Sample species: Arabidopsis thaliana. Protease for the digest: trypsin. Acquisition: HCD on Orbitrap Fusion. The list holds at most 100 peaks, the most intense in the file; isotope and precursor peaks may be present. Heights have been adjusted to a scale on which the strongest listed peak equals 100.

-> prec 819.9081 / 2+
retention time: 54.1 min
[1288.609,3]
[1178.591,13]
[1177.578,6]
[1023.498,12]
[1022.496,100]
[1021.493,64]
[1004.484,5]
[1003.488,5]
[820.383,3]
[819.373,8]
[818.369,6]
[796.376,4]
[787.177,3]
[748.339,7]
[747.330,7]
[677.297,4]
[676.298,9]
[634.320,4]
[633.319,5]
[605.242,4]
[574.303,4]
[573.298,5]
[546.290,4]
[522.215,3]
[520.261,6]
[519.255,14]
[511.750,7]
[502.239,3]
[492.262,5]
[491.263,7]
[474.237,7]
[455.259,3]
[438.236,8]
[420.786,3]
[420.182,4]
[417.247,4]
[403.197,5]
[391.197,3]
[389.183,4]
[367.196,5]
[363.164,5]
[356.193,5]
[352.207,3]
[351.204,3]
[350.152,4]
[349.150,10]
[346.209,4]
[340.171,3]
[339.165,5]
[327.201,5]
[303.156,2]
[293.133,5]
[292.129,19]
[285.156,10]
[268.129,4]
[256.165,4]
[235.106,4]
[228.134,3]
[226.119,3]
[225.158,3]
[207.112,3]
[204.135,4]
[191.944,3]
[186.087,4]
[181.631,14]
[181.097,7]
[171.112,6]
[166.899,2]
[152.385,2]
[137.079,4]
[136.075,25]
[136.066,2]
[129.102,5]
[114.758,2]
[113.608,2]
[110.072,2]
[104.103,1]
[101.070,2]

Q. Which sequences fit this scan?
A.
- VAYQGVPGAYSEAAAGK (confidence 99%)

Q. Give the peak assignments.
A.
imm. Q 101.070
y1-H2O 129.102
imm. Y 136.075
imm. Y 13C 137.079
b2 171.112
y2 204.135
PGA internal 226.119
QGV internal 285.156
GAY internal 292.129
GAY internal 13C 293.133
y4 346.209
YQG internal 349.150
YQG internal 13C 350.152
AYQ internal 363.164
PGAY internal 389.183
y5 417.247
a5 491.263
a5 13C 492.262
b5-NH3 502.239
b5 519.255
b5 13C 520.261
y6 546.290
y7 633.319
y7 13C 634.320
y8 796.376
y11-H2O 1003.488
y11-NH3 1004.484
y11 1021.493
y13 1177.578
y14-NH3 1288.609

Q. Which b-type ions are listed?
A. b2 and b5.

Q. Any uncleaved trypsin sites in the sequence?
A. Missed cleavages: none.